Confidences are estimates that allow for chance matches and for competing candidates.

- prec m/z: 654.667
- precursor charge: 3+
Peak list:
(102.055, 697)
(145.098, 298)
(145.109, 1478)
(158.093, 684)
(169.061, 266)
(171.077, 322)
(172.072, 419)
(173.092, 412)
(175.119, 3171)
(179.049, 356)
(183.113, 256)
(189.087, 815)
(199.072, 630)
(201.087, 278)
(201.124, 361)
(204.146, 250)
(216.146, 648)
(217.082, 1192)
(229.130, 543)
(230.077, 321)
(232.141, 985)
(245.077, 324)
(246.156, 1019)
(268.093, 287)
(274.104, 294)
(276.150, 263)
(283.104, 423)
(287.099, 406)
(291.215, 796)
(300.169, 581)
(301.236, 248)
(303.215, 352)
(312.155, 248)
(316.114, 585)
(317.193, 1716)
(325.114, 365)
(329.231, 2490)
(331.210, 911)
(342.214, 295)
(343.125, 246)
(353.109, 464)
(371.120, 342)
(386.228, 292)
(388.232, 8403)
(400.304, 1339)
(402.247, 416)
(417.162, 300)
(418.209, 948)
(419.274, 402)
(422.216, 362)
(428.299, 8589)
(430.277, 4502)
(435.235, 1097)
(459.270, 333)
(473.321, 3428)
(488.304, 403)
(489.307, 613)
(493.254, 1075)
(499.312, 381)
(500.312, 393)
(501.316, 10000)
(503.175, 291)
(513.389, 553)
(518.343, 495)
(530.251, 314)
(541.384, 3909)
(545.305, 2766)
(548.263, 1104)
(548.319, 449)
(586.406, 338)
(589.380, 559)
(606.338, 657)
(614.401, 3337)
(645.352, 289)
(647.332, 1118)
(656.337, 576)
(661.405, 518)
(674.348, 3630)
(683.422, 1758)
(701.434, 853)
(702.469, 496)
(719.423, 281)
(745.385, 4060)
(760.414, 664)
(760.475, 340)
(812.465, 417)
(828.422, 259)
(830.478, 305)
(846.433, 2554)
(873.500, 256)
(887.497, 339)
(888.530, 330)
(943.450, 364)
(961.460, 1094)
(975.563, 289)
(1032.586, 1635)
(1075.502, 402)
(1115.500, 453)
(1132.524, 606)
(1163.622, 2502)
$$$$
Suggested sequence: (itraq4)-SVGIISEGNDTAEDIAAR (near certain, 99%)
Elemental formula: C78[13C]3H136N23[15N]O32
Calculated mass: 1960.9823 Da
Intensity explained: 63%
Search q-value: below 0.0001
Assignments: 501.32 [b(4)], 388.23 [b(3)], 430.28 [y(4)], 745.39 [y(7)], 674.35 [y(6)], 473.32 [a(4)], 614.40 [b(5)], 175.12 [y(1)], 545.31 [y(5)], 846.43 [y(8)], 683.42 [b(6)-H2O], 317.19 [y(3)], 145.11 [tag ion], 217.08 [internal-SE], 961.46 [y(9)], 246.16 [y(2)], 232.14 [b(1)], 331.21 [b(2)], 701.43 [b(6)], 189.09 [internal-SE-CO], 102.06 [E immonium], 158.09 [y(1)-NH3], 199.07 [internal-SE-H2O], 1132.52 [y(11)], 316.11 [internal-AED], 300.17 [y(3)-NH3], 656.34 [y(6)-H2O], 229.13 [y(2)-NH3], 1115.50 [y(11)-NH3], 172.07 [internal-GN], 812.47 [b(7)-H2O], 173.09 [internal-TA], 287.10 [internal-GND], 1075.50 [y(10)], 943.45 [y(9)-H2O], 201.12 [internal-IS], 303.22 [a(2)], 887.50 [b(8)], 586.41 [a(5)], 245.08 [internal-ED], 230.08 [internal-ND], 830.48 [b(7)], 417.16 [internal-DTAE], 145.10 [internal-TA-CO], 274.10 [internal-SEG], 201.09 [internal-AE], 828.42 [y(8)-H2O], 183.11 [internal-IS-H2O], 204.15 [a(1)]

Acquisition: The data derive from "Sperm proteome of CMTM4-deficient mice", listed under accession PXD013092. Organism of origin: Mus musculus. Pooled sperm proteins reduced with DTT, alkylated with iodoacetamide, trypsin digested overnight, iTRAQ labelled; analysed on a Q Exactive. Sample conditions: material: sperm; itraq mix: Cmtm4 knockout and wild type. Proteins were proteolysed with trypsin. The experiment used Q Exactive as its mass spectrometer.